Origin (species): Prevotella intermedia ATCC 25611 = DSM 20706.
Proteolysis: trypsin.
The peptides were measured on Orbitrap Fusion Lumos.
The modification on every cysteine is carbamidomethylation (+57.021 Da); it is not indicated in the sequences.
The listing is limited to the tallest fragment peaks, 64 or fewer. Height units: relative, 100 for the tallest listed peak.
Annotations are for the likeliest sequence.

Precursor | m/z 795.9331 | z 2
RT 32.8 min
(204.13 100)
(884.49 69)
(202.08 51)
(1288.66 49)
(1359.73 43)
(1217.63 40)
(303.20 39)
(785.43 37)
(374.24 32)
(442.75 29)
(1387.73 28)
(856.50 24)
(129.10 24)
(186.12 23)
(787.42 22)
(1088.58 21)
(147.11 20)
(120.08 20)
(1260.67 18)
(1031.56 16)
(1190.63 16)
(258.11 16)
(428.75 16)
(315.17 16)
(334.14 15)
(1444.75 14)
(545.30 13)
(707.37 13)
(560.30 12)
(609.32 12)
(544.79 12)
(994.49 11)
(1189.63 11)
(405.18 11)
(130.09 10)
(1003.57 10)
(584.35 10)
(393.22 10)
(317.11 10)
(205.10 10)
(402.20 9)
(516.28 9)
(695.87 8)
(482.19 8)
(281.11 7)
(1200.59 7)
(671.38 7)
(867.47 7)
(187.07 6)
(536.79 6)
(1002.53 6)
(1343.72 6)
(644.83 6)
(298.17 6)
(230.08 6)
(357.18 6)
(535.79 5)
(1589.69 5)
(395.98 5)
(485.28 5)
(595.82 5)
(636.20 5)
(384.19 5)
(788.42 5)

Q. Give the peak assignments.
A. y1 at 147.11, y2 at 204.13, y3 at 303.20, y4 at 374.24, y6 at 560.30, y7 at 707.37, b5 at 485.28, b6 at 584.35, b7 at 671.38, b8 at 785.43, b8 2+ at 393.22, b9 at 884.49, b9 2+ at 442.75, b10 at 1031.56, b10 2+ at 516.28, b11 at 1088.58, b11 2+ at 544.79, b12 at 1217.63, b12 2+ at 609.32, b13 at 1288.66, b13 2+ at 644.83, b14 at 1387.73, b15 at 1444.75, y1-H2O at 129.10, y1-NH3 at 130.09, y2-H2O at 186.12, y12-H2O at 1189.63, b9-NH3 at 867.47, b11-H2O 2+ at 535.79, b12-NH3 at 1200.59, a9 at 856.50, a10 at 1003.57, a13 at 1260.67, a14 at 1359.73, precursor-NH3 2+ at 787.42, int. GE at 187.07, int. SN at 202.08, int. FG at 205.10, int. GEA at 258.11, int. FGE at 334.14, int. GEAV at 357.18, int. TVSN at 402.20, int. FGEA at 405.18, Imm-F at 120.08, b11 2+ M+1 at 545.30, y12-H2O M+1 at 1190.63

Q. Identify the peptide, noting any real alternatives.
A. {"RAVGTVSNVFGEAVGK": "secure, 99%"}